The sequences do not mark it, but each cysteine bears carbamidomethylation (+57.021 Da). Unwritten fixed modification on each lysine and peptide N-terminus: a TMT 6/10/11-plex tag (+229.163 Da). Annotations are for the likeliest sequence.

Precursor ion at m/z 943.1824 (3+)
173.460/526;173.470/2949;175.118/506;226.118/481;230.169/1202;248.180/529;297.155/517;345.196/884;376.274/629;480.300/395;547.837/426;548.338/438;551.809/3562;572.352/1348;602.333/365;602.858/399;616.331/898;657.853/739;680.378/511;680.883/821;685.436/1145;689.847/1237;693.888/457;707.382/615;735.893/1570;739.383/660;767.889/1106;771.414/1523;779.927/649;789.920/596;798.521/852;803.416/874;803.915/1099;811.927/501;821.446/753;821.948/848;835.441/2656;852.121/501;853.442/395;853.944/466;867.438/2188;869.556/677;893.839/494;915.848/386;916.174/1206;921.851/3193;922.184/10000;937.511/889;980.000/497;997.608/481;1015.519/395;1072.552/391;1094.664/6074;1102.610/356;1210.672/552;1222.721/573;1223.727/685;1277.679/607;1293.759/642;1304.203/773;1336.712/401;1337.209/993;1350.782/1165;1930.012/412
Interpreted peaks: 175.118 = y1 +R | 572.352 = y5 | 685.436 = y6 +L | 798.521 = y7 +L | 869.556 = y8 +A | 997.608 = y9 +Q | 1094.664 = y10 +P | 547.837 = y10^2 | 1222.721 = y11 +Q | 1293.759 = y12 +A | 1350.782 = y13 +G | 345.196 = b1 +D | 1102.610 = b6 | 551.809 = b6^2 | 616.331 = b7^2 +E | 689.847 = b8^2 +M(+15.99) | 739.383 = b9^2 +V | 767.889 = b10^2 +G | 803.416 = b11^2 +A | 867.438 = b12^2 +Q | 980.000 = b14^2 +PQ | 1015.519 = b15^2 +A | 921.851 = prec-CH4SO^3 | 937.511 = prec-NH3^3 | 297.155 = int. AQP | 230.169 = intact tag | 548.338 = y10^2 iso1 | 803.915 = b11^2 iso1 | 922.184 = prec-CH4SO^3 iso1 | 1223.727 = y11 iso1
Ranking:
1. DGEKVDEM(+15.99)VGAQPQALLGLLNR - 99%
Formula: C116[13C]8H209N31[15N]2O39S | Intensity explained: 63% | Cleavages seen: 14 of 21 | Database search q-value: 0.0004 | Taxon: Chaetomium thermophilum | Observed mass: 2826.525 Da | Residues the ladder does not order: G2-D6, G18-N21

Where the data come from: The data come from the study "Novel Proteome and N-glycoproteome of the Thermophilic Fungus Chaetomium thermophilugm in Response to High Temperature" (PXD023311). The sample was taken from Thermochaetoides thermophila. Experimental condition: strain: CGMCC 3.17990; material: mycelium; medium: CCM medium; time: 3 days growth; temperature: 30, 50 and 55 °C mixed in one TMT set; fraction: 2. Proteins were proteolysed with trypsin. For these measurements the instrument was Q Exactive Plus and fragmentation was done by HCD.